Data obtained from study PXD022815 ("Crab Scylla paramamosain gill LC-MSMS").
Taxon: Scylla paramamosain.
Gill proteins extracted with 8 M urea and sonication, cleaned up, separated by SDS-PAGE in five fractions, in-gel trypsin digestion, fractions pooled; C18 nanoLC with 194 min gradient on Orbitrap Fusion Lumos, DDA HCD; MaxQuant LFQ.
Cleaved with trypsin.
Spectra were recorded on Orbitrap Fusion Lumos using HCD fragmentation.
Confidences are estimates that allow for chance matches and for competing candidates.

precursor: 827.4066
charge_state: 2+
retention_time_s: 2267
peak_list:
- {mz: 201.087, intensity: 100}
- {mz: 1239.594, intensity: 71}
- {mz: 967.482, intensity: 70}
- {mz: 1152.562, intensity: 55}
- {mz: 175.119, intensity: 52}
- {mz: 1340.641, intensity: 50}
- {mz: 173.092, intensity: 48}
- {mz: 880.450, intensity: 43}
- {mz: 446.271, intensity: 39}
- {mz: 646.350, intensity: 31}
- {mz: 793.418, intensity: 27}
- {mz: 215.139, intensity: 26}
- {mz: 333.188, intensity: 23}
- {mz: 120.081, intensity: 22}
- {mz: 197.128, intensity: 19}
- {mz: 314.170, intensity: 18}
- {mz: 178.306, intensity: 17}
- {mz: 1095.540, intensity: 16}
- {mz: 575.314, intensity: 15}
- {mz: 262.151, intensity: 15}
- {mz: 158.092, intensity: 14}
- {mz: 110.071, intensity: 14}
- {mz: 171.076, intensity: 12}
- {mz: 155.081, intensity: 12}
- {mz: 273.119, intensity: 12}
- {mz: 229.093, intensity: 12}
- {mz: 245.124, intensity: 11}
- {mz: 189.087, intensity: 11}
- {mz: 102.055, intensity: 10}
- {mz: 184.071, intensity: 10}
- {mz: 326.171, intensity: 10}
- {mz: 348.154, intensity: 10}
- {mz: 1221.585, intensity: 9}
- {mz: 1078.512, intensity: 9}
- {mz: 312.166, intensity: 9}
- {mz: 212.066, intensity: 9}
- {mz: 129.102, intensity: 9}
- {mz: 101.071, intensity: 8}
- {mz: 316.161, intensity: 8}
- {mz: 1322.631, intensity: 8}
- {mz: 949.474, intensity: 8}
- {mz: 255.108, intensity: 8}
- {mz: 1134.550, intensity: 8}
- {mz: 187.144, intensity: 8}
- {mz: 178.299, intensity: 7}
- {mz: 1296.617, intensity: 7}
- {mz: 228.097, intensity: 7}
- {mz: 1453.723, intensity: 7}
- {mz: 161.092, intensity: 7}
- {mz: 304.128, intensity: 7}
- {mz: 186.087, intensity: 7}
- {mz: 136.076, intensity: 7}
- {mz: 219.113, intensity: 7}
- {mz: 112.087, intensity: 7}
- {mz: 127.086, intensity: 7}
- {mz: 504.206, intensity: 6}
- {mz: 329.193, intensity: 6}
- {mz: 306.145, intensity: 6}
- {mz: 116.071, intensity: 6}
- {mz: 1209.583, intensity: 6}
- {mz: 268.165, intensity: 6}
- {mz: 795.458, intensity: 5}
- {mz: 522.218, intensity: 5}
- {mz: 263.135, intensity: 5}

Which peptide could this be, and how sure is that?
AEITSGQSSFAELASR [firm]

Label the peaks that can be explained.
y1 = 175.119, y2 = 262.151, y3 = 333.188, y4 = 446.271, y5 = 575.314, y6 = 646.350, y7 = 793.418, y8 = 880.450, y9 = 967.482, y10 = 1095.540, y11 = 1152.562, y12 = 1239.594, y13 = 1340.641, y14 = 1453.723, b2 = 201.087, b3 = 314.170, y1-NH3 = 158.092, y2-NH3 = 245.124, y3-NH3 = 316.161, y9-H2O = 949.474, y10-NH3 = 1078.512, y11-H2O = 1134.550, y12-H2O = 1221.585, y13-H2O = 1322.631, a2 = 173.092, internal TS-CO = 161.092, internal TS-H2O = 171.076, internal GQ = 186.087, internal IT-CO = 187.144, internal TS = 189.087, internal IT-H2O = 197.128, internal IT = 215.139, internal FA = 219.113, internal SGQ-H2O = 255.108, internal SGQ = 273.119, internal SFA = 306.145, internal FAE = 348.154, immonium Q = 101.071, immonium E = 102.055, immonium R-NH3 = 112.087, immonium F = 120.081